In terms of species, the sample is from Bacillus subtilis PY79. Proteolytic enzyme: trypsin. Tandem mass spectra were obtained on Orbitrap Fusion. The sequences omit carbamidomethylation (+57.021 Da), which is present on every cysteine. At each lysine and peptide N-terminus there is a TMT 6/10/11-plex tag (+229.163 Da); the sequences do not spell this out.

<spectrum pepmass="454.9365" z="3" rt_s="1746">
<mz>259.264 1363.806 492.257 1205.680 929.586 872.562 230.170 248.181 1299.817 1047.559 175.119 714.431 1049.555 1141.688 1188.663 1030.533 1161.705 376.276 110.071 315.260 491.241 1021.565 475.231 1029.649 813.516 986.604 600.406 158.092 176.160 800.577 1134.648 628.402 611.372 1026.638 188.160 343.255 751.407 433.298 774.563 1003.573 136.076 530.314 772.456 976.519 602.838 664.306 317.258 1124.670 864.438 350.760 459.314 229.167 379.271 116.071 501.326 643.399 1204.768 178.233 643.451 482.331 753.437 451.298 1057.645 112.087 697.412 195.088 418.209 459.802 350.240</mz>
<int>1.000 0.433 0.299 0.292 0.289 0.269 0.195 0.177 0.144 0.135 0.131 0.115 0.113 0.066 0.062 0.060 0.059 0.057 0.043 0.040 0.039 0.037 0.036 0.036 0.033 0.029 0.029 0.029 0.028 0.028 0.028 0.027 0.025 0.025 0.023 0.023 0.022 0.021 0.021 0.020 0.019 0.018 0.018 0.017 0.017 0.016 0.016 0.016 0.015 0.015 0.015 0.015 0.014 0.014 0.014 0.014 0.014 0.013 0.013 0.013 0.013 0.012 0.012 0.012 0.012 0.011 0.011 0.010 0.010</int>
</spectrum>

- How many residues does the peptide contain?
  Residue count: 9.

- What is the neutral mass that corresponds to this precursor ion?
  Neutral mass = 3 × (m/z − 1.00728) = 1361.788 Da.

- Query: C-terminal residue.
  The residue is arginine (R).

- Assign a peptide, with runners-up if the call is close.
  GKLN(+0.98)GGAMR (secure)

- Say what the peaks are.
  y1+ = 175.119, y5+ = 491.241, b3++ = 379.271, b4+ = 872.562, b5+ = 929.586, b6+ = 986.604, b7+ = 1057.645, y1-NH3+ = 158.092, a7+ = 1029.649, imm R-NH3 = 112.087, tag ion = 230.170

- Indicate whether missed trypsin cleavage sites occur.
  1, namely after K2.

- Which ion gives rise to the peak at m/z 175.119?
  You are looking at y1+ at m/z 175.119, which corresponds to the last residue (R), charge 1+.

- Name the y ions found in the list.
  y1 and y5.